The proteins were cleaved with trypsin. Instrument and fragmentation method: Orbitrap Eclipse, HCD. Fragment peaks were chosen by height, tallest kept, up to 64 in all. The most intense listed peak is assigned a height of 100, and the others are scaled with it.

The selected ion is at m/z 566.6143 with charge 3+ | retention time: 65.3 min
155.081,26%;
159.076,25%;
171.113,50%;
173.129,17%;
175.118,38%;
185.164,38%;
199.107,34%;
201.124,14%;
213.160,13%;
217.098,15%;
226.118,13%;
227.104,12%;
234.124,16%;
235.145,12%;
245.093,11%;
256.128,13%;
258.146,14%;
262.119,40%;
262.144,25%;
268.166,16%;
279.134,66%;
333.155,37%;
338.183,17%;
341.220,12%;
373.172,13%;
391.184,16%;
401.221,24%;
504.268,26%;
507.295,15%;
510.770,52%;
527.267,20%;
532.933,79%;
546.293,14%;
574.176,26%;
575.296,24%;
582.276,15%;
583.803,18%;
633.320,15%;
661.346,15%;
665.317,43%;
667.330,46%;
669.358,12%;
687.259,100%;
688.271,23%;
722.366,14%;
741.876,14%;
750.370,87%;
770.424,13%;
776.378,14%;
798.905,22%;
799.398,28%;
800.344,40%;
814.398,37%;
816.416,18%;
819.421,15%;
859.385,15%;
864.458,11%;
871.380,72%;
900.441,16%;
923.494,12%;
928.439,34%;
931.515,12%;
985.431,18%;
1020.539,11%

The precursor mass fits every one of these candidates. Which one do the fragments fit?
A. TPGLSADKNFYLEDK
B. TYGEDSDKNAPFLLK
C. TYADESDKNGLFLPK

The answer is A.

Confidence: 99%
Ion assignments: [(171.113, "a2"), (199.107, "b2"), (256.128, "b3"), (258.146, "internal GLS"), (262.144, "y2"), (268.166, "internal PGL"), (373.172, "y3-H2O"), (391.184, "y3"), (504.268, "y4"), (532.933, "y14(3+)"), (665.317, "y11(2+)"), (667.330, "y5"), (750.370, "y13(2+)"), (776.378, "b14(2+)"), (798.905, "y14(2+)"), (814.398, "y6"), (928.439, "y7")]